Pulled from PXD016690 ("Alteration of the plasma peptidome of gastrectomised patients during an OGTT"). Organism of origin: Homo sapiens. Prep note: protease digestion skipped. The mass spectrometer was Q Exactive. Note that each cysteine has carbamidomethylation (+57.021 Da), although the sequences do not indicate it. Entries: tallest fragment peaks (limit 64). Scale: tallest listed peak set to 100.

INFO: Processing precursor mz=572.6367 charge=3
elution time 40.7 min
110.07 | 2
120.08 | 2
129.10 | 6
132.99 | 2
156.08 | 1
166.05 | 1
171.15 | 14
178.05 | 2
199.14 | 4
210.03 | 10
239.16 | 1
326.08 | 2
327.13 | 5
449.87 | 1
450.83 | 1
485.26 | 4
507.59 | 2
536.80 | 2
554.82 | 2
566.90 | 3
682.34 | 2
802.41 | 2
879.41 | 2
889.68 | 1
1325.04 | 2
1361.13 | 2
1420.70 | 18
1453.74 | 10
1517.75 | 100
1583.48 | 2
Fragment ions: [(166.05, "y1"), (171.15, "a2"), (199.14, "b2"), (326.08, "y2"), (327.13, "int(PGGD)"), (682.34, "y12²⁺"), (879.41, "y7"), (1420.70, "y13"), (1517.75, "y14")]
Plausible peptides:
1) VVPGGDLAKVQRAVCM[Oxidation] [high]
PTMs: oxidation on M16
Chemical formula: C72H126N22O22S2
Explained intensity: 71%
Backbone bonds with an ion: 6 of 15
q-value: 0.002
Measured neutral mass: 1714.888 Da
Order not fixed by the main ion series: G5-K9, V10-V14